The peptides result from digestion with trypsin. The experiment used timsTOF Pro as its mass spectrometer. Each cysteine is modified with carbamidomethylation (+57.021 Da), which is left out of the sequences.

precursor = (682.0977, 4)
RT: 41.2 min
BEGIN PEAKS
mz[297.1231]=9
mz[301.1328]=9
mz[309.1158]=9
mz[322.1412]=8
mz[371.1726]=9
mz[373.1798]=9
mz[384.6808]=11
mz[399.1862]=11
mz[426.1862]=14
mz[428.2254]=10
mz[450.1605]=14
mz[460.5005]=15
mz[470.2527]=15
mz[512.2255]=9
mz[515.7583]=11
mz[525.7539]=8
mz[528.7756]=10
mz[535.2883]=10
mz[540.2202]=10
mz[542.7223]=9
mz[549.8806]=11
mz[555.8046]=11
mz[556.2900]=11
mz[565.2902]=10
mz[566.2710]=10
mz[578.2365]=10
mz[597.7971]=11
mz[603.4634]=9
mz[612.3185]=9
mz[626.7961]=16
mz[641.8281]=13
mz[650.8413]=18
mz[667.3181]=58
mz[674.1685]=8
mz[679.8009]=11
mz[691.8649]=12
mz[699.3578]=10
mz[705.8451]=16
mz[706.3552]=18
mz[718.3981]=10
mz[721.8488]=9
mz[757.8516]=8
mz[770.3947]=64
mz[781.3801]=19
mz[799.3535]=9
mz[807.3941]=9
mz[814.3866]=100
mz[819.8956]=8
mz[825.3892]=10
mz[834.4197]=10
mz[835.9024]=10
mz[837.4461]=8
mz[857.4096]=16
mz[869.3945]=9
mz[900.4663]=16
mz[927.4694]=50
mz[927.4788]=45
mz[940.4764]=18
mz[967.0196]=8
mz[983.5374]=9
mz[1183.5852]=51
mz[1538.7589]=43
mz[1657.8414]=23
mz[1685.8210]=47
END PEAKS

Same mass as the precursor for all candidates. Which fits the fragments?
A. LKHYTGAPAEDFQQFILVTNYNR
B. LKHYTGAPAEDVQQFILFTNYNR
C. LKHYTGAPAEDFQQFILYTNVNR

B, LKHYTGAPAEDVQQFILFTNYNR. Matched b and y ions: 5 for A, 12 for B and 3 for C.

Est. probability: 0.99
Assigned peaks:
814.3866,y6+
667.3181,y5+
1183.5852,b11+
927.4694,y7+
1685.8210,b15+
1538.7589,b14+
1657.8414,y13+
705.8451,b13++
470.2527,b9++
641.8281,b12++
399.1862,y6-NH3++
428.2254,b12+++
566.2710,y4+
834.4197,b15-H2O++
301.1328,internal HY
322.1412,internal YTG